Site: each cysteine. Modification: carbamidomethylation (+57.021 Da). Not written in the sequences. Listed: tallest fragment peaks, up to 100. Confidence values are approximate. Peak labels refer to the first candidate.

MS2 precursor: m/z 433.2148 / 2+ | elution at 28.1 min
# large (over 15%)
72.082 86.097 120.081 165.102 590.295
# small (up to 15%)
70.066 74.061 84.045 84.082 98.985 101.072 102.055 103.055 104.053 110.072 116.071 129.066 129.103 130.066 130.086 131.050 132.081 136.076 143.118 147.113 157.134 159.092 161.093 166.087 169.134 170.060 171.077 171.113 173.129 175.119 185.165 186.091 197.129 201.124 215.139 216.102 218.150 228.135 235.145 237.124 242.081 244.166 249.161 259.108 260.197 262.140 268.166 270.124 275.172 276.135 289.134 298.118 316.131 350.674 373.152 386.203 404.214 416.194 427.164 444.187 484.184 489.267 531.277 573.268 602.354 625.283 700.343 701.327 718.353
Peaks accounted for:
147.113,y1 +K
218.150,y2 +A
275.172,y3 +G
404.214,y4 +E
590.295,y5 +W
718.353,y6 +Q
276.135,b2 +FQ
129.103,y1-H2O
130.086,y1-NH3
201.124,y2-NH3
386.203,y4-H2O
573.268,y5-NH3
700.343,y6-H2O
701.327,y6-NH3
350.674,y6-H2O²⁺
259.108,b2-NH3
129.066,GA internal
298.118,WE-H2O internal
316.131,WE internal
373.152,WEG internal
444.187,QWE internal
84.045,immonium E-H2O
84.082,immonium K-NH3
101.072,immonium Q
102.055,immonium E
120.081,immonium F
159.092,immonium W
ID: FQWEGAK
Match probability: 99%
PTMs: none | Theoretical neutral mass: 864.4130 Da | Precursor mass error: +2.4 ppm | Intensity explained: 56% | Cleavages seen: 6 of 6 | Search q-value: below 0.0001

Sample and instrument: The proteins underwent trypsin digestion. How were the ions fragmented? By HCD.